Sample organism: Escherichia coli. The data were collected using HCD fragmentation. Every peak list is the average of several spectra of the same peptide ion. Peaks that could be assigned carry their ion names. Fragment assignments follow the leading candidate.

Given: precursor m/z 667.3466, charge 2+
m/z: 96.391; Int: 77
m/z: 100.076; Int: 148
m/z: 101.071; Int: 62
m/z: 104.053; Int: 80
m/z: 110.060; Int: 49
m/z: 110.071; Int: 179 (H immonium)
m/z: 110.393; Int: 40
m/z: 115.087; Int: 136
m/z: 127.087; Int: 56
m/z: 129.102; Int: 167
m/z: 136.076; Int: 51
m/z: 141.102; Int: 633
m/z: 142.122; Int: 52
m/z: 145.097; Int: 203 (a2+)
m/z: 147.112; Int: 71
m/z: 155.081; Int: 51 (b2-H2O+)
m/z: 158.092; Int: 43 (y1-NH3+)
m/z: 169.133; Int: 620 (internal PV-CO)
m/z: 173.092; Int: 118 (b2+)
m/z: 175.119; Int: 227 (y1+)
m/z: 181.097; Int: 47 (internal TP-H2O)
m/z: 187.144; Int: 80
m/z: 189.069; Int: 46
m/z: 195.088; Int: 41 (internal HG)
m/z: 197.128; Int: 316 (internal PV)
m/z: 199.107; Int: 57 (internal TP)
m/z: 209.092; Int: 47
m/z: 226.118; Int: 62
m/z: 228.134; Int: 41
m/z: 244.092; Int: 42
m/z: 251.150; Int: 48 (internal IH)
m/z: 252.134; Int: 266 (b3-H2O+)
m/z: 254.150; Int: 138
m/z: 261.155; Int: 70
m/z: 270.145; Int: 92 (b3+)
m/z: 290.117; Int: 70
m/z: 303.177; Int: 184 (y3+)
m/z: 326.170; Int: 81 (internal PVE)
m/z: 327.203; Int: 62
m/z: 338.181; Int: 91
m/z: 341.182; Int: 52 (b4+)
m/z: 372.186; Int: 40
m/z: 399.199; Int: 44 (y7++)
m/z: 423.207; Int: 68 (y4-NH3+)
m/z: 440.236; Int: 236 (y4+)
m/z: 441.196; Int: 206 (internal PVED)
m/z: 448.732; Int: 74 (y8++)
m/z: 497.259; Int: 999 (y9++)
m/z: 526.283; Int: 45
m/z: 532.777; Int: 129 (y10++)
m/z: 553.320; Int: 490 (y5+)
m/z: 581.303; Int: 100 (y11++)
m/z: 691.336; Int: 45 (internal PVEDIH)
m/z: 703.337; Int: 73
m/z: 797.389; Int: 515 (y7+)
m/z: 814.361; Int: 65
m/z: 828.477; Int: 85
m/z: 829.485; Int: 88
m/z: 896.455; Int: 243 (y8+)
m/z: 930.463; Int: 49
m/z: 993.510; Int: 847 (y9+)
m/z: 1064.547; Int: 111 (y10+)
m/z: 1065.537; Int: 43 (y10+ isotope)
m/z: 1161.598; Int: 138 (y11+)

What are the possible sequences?
ATPAPVEDIHGAR, probability 99%

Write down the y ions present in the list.
y1, y3, y4, y5, y7, y8, y9, y10 and y11.

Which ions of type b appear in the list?
b2, b3 and b4.

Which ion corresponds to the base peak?
The peak at m/z 497.259 is y9++: the last 9 residues (PVEDIHGAR), charge 2+.

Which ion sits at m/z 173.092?
The m/z 173.092 peak is b2+, meaning the first 2 residues (AT), charge 1+.